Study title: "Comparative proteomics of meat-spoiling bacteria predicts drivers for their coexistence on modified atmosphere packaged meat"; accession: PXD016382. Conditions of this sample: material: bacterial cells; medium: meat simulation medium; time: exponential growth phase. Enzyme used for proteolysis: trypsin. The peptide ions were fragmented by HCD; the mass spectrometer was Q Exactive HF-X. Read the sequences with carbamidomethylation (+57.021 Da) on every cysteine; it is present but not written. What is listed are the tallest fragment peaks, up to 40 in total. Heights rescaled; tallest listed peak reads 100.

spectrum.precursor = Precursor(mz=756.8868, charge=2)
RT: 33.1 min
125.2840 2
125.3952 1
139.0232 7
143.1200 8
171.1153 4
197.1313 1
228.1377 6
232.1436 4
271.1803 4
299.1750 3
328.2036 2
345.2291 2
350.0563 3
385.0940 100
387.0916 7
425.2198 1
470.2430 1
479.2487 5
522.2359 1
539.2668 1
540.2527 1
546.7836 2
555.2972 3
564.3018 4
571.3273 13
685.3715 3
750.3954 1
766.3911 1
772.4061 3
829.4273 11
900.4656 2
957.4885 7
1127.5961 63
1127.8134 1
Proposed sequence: GYEAVQVGYQDKR
Reliability: tentative
Next best: none in contention
Peak identities:
125.2840 2 <?>
125.3952 1 <?>
139.0232 7 <?>
143.1200 8 <?>
171.1153 4 <?>
197.1313 1 <?>
228.1377 6 <?>
232.1436 4 <?>
271.1803 4 <?>
299.1750 3 <?>
328.2036 2 <?>
345.2291 2 <?>
350.0563 3 <?>
385.0940 100 <?>
387.0916 7 <?>
425.2198 1 <?>
470.2430 1 <?>
479.2487 5 <?>
522.2359 1 <?>
539.2668 1 <?>
540.2527 1 <?>
546.7836 2 <y_9 2+>
555.2972 3 <?>
564.3018 4 <?>
571.3273 13 <?>
685.3715 3 <?>
750.3954 1 <?>
766.3911 1 <y_6>
772.4061 3 <?>
829.4273 11 <?>
900.4656 2 <?>
957.4885 7 <?>
1127.5961 63 <?>
1127.8134 1 <?>